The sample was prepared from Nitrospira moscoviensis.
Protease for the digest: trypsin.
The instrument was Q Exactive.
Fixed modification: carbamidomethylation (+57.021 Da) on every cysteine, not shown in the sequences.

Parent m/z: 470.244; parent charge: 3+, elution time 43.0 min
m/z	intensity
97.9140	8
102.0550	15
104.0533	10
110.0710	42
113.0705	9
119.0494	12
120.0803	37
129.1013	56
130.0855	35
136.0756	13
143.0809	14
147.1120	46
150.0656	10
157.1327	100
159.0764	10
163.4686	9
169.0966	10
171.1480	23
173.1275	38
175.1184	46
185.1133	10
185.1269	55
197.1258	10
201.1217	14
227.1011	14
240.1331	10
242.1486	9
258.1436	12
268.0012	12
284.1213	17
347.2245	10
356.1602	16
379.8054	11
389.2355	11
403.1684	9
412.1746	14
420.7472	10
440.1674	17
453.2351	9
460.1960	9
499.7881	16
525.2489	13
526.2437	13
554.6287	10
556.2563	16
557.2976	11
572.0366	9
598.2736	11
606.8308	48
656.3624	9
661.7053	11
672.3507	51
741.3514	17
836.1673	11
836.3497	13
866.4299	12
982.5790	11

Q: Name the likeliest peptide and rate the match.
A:
1. IALGGMGHPADLEK: confident

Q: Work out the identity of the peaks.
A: 102.06 -> imm E; 104.05 -> imm M; 110.07 -> imm H; 129.10 -> y1-H2O; 130.09 -> y1-NH3; 147.11 -> y1; 157.13 -> a2; 185.13 -> b2; 242.15 -> int ALG; 258.14 -> y2-H2O; 284.12 -> int PAD; 389.24 -> y3; 453.24 -> b10(2+); 526.24 -> int PADLE; 556.26 -> y11(2+); 672.35 -> y6; 866.43 -> y8

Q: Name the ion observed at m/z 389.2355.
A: That peak, m/z 389.2355, is y3: the last 3 residues (LEK), charge 1+.

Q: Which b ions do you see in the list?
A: b2 and b10.

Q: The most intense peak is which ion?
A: You are looking at a2 at m/z 157.1327, which corresponds to the first 2 residues (IA), charge 1+, minus CO.

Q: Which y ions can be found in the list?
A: y1, y3, y6, y8 and y11.